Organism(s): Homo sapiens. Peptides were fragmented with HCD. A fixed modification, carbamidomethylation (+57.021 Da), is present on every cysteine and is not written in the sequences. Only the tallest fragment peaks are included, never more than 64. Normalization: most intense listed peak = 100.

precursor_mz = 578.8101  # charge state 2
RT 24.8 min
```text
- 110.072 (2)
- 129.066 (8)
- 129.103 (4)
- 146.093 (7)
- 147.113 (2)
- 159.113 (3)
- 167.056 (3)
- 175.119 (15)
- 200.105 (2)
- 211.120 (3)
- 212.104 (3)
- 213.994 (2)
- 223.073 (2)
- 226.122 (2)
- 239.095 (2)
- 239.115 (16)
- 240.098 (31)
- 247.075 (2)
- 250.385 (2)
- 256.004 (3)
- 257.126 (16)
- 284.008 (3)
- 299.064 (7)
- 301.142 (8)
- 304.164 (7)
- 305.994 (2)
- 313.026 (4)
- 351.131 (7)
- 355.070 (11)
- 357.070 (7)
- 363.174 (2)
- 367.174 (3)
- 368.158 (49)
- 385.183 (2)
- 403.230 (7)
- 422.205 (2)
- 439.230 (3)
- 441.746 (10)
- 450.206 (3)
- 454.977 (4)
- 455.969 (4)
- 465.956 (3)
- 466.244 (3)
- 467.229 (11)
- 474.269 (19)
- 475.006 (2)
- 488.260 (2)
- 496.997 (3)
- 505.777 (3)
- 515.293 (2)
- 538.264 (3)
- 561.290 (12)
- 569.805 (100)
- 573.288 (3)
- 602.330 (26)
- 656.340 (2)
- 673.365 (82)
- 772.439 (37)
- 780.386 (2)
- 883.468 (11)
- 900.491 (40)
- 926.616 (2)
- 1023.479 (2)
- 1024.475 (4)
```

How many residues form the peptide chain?
10 residues.

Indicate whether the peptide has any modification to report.
The answer is no.

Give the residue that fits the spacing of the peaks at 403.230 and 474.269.
The peaks are 71.039 apart, matching alanine (A) with residue mass 71.037.

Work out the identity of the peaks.
175.119 y1; 200.105 int(AQ); 239.115 b2-H2O; 240.098 b2-NH3; 257.126 b2; 304.164 y2; 367.174 b3-H2O; 368.158 b3-NH3; 385.183 b3; 403.230 y3; 441.746 y8-H2O 2+; 466.244 b4-H2O; 467.229 b4-NH3; 474.269 y4; 505.777 y9-H2O 2+; 538.264 b5-NH3; 569.805 parent-H2O 2+; 602.330 y5; 656.340 y6-NH3; 673.365 y6; 772.439 y7; 883.468 y8-NH3; 900.491 y8

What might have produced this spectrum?
QQQVAQAVER
Reliability: 99%

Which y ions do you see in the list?
y1, y2, y3, y4, y5, y6, y7 and y8.

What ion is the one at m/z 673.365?
The ion y6 gives the peak at m/z 673.365; it corresponds to the last 6 residues (AQAVER), charge 1+.

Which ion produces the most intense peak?
m/z 569.805 is due to parent-H2O 2+, that is, the whole peptide after loss of water.

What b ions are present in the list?
b2 and b3.